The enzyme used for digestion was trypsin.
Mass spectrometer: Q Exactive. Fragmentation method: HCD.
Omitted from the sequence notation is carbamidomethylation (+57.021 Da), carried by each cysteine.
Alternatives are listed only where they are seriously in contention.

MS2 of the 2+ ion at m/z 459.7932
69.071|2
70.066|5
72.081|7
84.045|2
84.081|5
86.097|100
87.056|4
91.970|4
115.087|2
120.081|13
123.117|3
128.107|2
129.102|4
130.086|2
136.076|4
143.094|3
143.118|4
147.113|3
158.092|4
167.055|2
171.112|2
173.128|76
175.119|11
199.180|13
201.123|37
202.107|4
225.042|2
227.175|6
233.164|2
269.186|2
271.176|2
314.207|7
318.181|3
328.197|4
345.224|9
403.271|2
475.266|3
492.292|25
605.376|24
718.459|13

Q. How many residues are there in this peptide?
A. Length: 8 residues.

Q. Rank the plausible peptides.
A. SLILFGIR
Estimated confidence: firm

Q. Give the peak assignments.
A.
86.097 → immonium L/I
120.081 → immonium F
143.118 → int. GI-CO
158.092 → y1-NH3
171.112 → int. GI
173.128 → a2
175.119 → y1
199.180 → int. LI-CO
201.123 → b2
227.175 → int. LI
271.176 → y2-NH3
314.207 → b3
318.181 → int. LFG
328.197 → y3-NH3
345.224 → y3
475.266 → y4-NH3
492.292 → y4
605.376 → y5
718.459 → y6

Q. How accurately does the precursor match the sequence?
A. Referenced to the computed m/z of 459.7922, the error is +2.2 ppm.

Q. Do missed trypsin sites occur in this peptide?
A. Zero.